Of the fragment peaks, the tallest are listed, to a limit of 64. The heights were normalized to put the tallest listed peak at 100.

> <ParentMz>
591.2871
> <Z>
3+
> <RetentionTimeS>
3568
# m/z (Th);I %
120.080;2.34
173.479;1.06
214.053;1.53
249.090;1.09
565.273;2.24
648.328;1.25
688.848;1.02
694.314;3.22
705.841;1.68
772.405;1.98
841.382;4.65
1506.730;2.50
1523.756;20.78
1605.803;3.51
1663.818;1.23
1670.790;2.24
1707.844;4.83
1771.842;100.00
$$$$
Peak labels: 565.273 -> y4; 694.314 -> y5 +E; 841.382 -> y6 +F; 648.328 -> y10²⁺; 705.841 -> y11²⁺ +D; 1523.756 -> y12 +I; 1670.790 -> y13 +M(ox); 249.090 -> b2 +TM(ox); 1506.730 -> y12-NH3; 1771.842 -> precursor; 120.080 -> imm(F)
Top hit: TM(ox)IDRGLQFEERNF
Assignment confidence: 99%
Modifications: oxidation on M2; Molecular formula: C76H118N22O25S; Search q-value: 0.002; Protein: Transmembrane protein 132B (TMEM132B, Q14DG7); Residues: 970-983; Taxon: Homo sapiens; Precursor neutral mass: 1770.839 Da; Order not shown by the fragments: R5-Q8, E11-F14

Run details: The sample comes from Homo sapiens. Conditions of this sample: run type: fraction series; strain: SK-N-MC expressing HLA-A*02:01; material: cells; health: Ewing sarcoma; treatment: untreated; extract: HLA class I peptides (bb7.2 immunoprecipitation); fraction: 5. Note that the peptides were measured with no protease digestion. The instrument was Orbitrap Fusion.